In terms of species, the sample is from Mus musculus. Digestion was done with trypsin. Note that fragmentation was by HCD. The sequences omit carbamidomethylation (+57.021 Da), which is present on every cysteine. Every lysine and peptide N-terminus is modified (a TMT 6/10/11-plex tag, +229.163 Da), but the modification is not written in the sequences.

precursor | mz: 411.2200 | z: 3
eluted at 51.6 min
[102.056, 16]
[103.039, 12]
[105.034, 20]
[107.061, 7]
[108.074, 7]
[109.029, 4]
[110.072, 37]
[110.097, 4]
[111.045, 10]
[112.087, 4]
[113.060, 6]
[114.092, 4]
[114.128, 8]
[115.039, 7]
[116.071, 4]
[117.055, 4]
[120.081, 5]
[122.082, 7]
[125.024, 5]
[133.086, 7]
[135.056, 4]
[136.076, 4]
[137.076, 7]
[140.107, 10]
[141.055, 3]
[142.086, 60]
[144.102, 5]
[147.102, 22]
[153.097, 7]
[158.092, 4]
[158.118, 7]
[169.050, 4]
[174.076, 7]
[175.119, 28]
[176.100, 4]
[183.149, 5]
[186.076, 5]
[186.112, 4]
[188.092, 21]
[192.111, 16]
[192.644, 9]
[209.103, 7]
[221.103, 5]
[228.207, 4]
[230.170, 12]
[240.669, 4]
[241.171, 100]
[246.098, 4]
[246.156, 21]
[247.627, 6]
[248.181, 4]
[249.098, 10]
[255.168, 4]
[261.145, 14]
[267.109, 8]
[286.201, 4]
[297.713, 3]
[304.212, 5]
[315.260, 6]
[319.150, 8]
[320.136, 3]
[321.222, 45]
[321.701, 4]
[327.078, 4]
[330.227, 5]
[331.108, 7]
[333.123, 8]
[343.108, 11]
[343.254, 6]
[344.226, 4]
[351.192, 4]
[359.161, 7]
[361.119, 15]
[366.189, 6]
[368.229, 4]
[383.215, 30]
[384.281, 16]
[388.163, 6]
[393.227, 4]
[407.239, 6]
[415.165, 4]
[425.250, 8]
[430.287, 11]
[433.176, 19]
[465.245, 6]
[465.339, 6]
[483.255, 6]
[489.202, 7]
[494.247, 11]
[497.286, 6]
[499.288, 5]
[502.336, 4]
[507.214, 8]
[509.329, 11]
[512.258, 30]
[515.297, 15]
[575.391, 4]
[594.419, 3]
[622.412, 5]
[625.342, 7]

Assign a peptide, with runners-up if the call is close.
LS(ph)PLEHAR (prob. 99%)

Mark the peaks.
102.056 -> Imm-E | 110.072 -> Imm-H | 112.087 -> Imm-R-NH3 | 158.092 -> y1-NH3+ | 175.119 -> y1+ | 192.111 -> y3++ | 230.170 -> cleaved tag | 246.156 -> y2+ | 247.627 -> y4-H2O++ | 315.260 -> a1+ | 343.254 -> b1+ | 366.189 -> y3-NH3+ | 383.215 -> y3+ | 494.247 -> y4-H2O+ | 509.329 -> b3-H3PO4+ | 512.258 -> y4+ | 622.412 -> b4-H3PO4+ | 625.342 -> y5+

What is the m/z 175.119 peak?
Peak m/z 175.119 -> y1+: the last residue (R), charge 1+.

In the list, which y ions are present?
y1, y2, y3, y4 and y5.

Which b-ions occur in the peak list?
b1.